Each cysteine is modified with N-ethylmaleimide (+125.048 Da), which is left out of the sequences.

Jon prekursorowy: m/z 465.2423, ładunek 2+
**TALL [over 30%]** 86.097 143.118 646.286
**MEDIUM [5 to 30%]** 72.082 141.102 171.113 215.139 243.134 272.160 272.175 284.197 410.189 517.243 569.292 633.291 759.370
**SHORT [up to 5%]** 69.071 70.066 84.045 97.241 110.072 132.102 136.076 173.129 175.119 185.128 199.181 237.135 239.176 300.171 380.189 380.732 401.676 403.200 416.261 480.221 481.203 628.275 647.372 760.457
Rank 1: GLIENMSR(+10.01) (99%)
Modified residues: a heavy SILAC label on R8
Calculated mass: 928.4676 Da
Matched intensity: 71%
Bond coverage: 6 of 7
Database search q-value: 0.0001
Protein: IGF-II mRNA-binding protein, isoform L (Imp, M9NF14)
Residues: 284-291
Protein's organism: Drosophila melanogaster
Order not fixed by the main ion series: G1-L2
Ions assigned:
185.13,y1
272.16,y2
403.20,y3
517.24,y4
646.29,y5
759.37,y6
380.19,y6++
171.11,b2
284.20,b3
628.28,y5-H2O
143.12,a2
215.14,internal-IE-CO
243.13,internal-IE
84.05,Imm-E-H2O
86.10,Imm-L/I

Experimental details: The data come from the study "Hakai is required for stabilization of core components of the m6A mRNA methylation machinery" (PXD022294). Biological source: Drosophila melanogaster. The sample: strain: S2R+; material: cells; silac mix: Hakai knockdown (heavy) vs lacZ control knockdown (light), forward. The enzyme used for digestion was trypsin. Note that the data were acquired on Q Exactive Plus with HCD fragmentation.